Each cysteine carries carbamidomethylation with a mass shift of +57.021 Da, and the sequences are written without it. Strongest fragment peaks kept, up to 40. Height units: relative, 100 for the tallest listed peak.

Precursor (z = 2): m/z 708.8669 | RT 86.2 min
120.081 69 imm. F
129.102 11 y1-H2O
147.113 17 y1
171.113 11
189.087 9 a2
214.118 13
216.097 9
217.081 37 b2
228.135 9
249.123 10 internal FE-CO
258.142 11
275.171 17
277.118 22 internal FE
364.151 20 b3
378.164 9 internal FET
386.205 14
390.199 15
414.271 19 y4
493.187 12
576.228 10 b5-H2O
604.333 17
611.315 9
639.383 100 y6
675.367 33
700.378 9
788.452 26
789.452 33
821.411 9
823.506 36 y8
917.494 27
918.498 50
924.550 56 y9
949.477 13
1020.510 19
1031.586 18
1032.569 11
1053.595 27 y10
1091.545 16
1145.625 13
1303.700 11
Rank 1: TDFETLAPQGPIK
Assignment confidence: highly likely
Mods: none
Elemental formula: C64H101N15O21
Precursor mass error: -7.3 ppm
Explained intensity: 51%
Backbone bonds with an ion: 7 of 12
Observed mass: 1415.719 Da
Residues whose order the peaks leave open: T1-D2, L6-A7, P8-Q9, G10-I12
Another precursor seems to contribute: LGTNLEIATLDQK (2+, m/z 708.39): b2 171.113, y2 275.171, b4 386.205, y3 390.199, y5 604.333, y6 675.367, y7 788.452, y8 917.494

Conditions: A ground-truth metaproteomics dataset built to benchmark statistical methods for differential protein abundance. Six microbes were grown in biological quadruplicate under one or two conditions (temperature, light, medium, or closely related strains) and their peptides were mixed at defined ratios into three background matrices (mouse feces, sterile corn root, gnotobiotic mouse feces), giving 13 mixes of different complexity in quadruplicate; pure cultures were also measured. The enzyme used for digestion was trypsin. The mass spectrometer used was Orbitrap Exploris 480, with HCD as the fragmentation method.